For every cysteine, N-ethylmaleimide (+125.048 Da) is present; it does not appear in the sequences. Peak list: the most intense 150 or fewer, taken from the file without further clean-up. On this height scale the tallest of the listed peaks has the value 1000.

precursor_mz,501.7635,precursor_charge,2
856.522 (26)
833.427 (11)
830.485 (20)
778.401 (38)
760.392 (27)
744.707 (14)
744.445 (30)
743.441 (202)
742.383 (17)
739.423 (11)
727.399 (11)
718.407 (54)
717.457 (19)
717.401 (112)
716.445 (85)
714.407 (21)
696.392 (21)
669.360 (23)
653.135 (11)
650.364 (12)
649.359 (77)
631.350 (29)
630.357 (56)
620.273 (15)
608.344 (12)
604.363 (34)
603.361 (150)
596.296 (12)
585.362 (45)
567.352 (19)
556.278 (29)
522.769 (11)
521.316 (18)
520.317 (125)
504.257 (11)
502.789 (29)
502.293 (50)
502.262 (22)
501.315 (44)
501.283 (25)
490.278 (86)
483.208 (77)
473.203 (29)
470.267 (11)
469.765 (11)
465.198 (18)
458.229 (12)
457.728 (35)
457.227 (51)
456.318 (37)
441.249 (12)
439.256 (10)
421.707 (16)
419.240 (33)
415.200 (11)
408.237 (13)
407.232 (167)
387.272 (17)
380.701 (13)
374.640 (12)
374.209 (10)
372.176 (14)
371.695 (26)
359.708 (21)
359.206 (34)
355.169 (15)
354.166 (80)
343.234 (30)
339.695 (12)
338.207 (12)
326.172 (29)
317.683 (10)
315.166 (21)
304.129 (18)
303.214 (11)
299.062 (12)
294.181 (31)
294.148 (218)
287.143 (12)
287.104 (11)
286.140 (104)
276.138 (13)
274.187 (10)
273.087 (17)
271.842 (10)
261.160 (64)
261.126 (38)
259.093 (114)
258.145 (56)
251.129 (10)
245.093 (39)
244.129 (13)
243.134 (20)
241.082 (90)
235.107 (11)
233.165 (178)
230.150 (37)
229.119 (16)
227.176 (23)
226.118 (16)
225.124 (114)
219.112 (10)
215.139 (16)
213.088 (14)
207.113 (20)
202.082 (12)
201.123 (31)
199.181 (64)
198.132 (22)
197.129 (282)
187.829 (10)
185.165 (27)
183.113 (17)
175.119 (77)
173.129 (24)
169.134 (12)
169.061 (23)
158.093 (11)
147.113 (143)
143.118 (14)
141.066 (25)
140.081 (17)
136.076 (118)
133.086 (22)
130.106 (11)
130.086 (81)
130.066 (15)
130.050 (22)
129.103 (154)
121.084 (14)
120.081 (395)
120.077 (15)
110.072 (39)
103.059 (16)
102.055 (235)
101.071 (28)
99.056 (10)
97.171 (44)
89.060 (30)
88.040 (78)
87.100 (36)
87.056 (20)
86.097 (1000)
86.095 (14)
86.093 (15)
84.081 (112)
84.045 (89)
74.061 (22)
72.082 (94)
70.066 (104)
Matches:
  [Gln->pyro-Glu]-QLEELIM[Oxidation]K: confident
Elemental formula: C44H75N9O15S
Calculated monoisotopic mass: 1001.5103 Da
Error: +2.1 ppm
Cleavages seen: 6 of 7
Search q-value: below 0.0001
Protein: RE58433p (Creld, Q9VPJ0)
Protein's organism: Drosophila melanogaster
Observed mass: 1001.512 Da
Order not shown by the fragments: Q1-L2
Fragment assignments: y1 = 147.113 | y2 = 294.148 | y3 = 407.232 | y4 = 520.317 | y5 = 649.359 | y6 = 778.401 | b2 = 225.124 | b3 = 354.166 | b4 = 483.208 | b5 = 596.296 | y1-18 = 129.103 | y1-17 = 130.086 | y2-64 = 230.150 | y2-18 = 276.138 | y3-64 = 343.234 | y4-64 = 456.318 | y5-64 = 585.362 | y5-18 = 631.350 | y6-64 = 714.407 | y6-18 = 760.392 | y6-18^2 = 380.701 | b2-18 = 207.113 | b4-18 = 465.198 | a1 = 84.045 | a2 = 197.129 | a3 = 326.172 | parent-64^2 = 469.765 | int. LEE = 372.176 | int. LIM[Oxidation] = 374.209 | immonium K-17 = 84.081 | immonium L/I = 86.097 | immonium Q = 101.071 | immonium E = 102.055 | immonium L/I isotope = 87.100 | immonium E isotope = 103.059 | a2 isotope = 198.132 | b3 isotope = 355.169 | y3 isotope = 408.237 | parent-64^2 isotope = 470.267 | y4 isotope = 521.316 | y5 isotope = 650.364

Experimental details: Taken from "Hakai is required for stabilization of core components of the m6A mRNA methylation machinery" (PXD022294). Species sampled: Drosophila melanogaster. Digest: trypsin. Fragment spectra were generated by HCD and measured on Q Exactive Plus.